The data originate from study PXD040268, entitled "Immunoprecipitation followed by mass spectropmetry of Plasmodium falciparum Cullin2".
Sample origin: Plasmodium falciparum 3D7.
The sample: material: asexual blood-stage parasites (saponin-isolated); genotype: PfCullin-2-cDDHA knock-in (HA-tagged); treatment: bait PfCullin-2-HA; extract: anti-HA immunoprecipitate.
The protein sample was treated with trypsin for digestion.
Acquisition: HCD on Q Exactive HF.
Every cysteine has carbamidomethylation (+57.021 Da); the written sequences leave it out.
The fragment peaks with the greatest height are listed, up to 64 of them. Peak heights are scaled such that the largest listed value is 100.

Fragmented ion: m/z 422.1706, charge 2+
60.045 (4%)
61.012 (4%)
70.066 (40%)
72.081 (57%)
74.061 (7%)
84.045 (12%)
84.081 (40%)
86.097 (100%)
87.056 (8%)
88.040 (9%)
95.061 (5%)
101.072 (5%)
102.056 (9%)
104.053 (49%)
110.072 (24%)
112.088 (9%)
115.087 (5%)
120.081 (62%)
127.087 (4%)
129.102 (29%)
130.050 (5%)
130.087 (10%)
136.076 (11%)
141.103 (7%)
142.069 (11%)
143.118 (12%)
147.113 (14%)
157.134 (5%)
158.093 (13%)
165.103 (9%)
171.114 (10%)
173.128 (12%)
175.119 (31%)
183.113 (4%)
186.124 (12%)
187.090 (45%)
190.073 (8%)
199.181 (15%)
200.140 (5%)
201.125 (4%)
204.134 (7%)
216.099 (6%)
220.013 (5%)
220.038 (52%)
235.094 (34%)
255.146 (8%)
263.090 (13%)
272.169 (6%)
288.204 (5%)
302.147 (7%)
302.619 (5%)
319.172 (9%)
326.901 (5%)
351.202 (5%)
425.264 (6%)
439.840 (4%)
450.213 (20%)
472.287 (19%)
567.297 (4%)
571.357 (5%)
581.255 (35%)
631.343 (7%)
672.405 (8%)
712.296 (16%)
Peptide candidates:
- MMMMSGR (prob. 99%)
Chemical formula: C31H58N10O9S4; Calculated mass: 842.3271 Da; Error: -0.5 ppm; Matched intensity: 24%; Bonds covered: 5 of 6; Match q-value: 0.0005; Source protein: ADP/ATP translocase (PF3D7_1037300, Q8IJ34); Residues: 240-246; Species: Plasmodium falciparum; Residues whose order the peaks leave open: S5-G6
Peak labels: 175.119 [y1], 319.172 [y3], 450.213 [y4], 581.255 [y5], 712.296 [y6], 263.090 [b2], 158.093 [y1-NH3], 302.147 [y3-NH3], 235.094 [a2], 60.045 [imm(S)], 104.053 [imm(M)], 112.088 [imm(R-NH3)]